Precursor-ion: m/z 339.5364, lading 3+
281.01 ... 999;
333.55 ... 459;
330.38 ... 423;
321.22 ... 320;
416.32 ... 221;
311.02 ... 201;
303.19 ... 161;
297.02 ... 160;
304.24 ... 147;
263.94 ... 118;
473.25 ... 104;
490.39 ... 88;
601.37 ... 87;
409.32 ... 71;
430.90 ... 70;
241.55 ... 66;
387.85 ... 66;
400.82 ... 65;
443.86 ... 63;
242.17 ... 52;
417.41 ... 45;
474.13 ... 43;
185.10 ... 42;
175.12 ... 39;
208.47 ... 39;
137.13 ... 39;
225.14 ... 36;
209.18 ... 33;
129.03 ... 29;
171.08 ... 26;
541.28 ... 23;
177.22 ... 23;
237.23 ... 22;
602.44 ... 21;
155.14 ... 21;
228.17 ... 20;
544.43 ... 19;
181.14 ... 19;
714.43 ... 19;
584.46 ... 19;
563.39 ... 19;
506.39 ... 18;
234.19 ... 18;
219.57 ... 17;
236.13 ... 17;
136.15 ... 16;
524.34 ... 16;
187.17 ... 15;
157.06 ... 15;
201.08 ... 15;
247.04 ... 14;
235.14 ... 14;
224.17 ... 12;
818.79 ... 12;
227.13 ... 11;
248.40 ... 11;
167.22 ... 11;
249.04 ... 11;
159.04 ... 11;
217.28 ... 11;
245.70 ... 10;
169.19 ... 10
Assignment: RTASGQLKR [secure]
Mods: none | Elemental formula: C41H77N17O13 | Bond coverage: 5 of 8 | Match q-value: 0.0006 | Source protein: Large ribosomal subunit protein bL35 (rpmI, A6QHL3) | Protein positions: 16-24
Fragment matches: [(129.03, "a1"), (175.12, "y1"), (237.23, "b5++"), (303.19, "y2"), (333.55, "p-H2O+++"), (416.32, "y3"), (417.41, "y3 M+1"), (430.90, "y8++"), (473.25, "b5"), (474.13, "b5 M+1"), (601.37, "y5 or b6")]

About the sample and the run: The sample analysed here came from Staphylococcus aureus subsp. aureus str. Newman. The sample: strain: Newman; material: cells; medium: chemically defined medium without methionine; treatment: methionine addition after methionine deprivation; dose: 10 mM methionine. Protein digestion was performed with trypsin. MS2 resolution: low (0.5 m/z tolerance).